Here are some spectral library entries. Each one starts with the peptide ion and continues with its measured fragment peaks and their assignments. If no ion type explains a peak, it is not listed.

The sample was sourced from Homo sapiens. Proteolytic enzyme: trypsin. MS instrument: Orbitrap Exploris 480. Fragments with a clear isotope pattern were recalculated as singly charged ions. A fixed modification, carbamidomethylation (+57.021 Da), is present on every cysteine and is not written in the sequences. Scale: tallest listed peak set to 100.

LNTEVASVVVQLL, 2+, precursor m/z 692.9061
[132.102,42%] y1
[200.139,20%] a2
[228.134,97%] b2
[245.186,73%] y2
[327.201,34%] internal VVQ
[355.233,29%] y3-H2O
[373.244,24%] y3
[557.293,22%] b5
[697.353,22%] b7-H2O
[796.422,57%] b8-H2O
[814.424,31%] b8
[895.480,100%] b9-H2O
[913.501,63%] b9
Reliability: very strong, 99%

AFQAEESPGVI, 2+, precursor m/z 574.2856
[120.081,44%] Imm-F
[132.102,100%] y1
[191.118,19%] a2
[219.113,14%] b2
[231.170,11%] y2
[242.113,9%] internal SPG
[254.150,24%] internal PGV
[341.180,17%] internal SPGV
[347.172,34%] b3
[385.244,44%] y4
[418.208,14%] b4
[472.276,17%] y5
[547.251,18%] b5
[676.297,21%] b6
[763.327,34%] b7
[917.395,40%] b9
[1016.465,15%] b10
Reliability: very strong, 99%

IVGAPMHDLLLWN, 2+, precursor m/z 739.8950
[110.072,28%] Imm-H
[133.061,22%] y1
[159.091,100%] Imm-W
[185.165,47%] a2
[213.160,30%] b2
[270.181,17%] b3
[302.114,49%] y2-NH3
[319.140,38%] y2
[707.355,22%] internal PMHDLL
[934.482,49%] b9
[1047.568,71%] b10
[1160.654,93%] b11
[1266.624,11%] y11
Reliability: very strong, 98%